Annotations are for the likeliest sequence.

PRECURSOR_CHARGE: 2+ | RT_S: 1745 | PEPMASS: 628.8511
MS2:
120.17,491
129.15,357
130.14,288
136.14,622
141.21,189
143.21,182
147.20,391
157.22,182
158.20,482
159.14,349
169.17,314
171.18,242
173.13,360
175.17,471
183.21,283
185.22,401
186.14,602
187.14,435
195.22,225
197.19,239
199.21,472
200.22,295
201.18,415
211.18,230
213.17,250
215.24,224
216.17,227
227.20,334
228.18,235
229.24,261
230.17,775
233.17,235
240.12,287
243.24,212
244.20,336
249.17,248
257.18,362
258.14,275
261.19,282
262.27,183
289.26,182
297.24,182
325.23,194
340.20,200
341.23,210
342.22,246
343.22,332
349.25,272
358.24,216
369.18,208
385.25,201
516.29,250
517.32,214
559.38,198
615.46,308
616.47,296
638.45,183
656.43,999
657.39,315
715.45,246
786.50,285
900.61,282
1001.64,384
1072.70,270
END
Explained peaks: 157.22 y1-H2O, 158.20 a2, 169.17 b2-NH3, 175.17 y1, 186.14 b2, 229.24 a3, 240.12 b3-NH3, 257.18 b3, 340.20 b4-H2O, 341.23 b4-NH3, 358.24 b4, 516.29 y4, 615.46 y5
Peptide call: NAATNAVVEIVR
How sure: almost certain
Modifications: none | Formula: C53H93N17O18 | Precursor mass error: -0.6 ppm | Bonds covered: 6 of 11 | From protein: HEAT repeat-containing protein 1 (LOC410319, A0A7M7R700) | Residues whose order the peaks leave open: N1-A2, N5-V7, E9-V11

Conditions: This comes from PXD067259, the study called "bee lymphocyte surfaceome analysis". The sample was prepared from Apis mellifera. Proteins were cut into peptides with trypsin. The spectra come from Orbitrap Exploris 240, and fragmentation was by HCD. Fragment masses are of low resolution, good to about 0.5 m/z.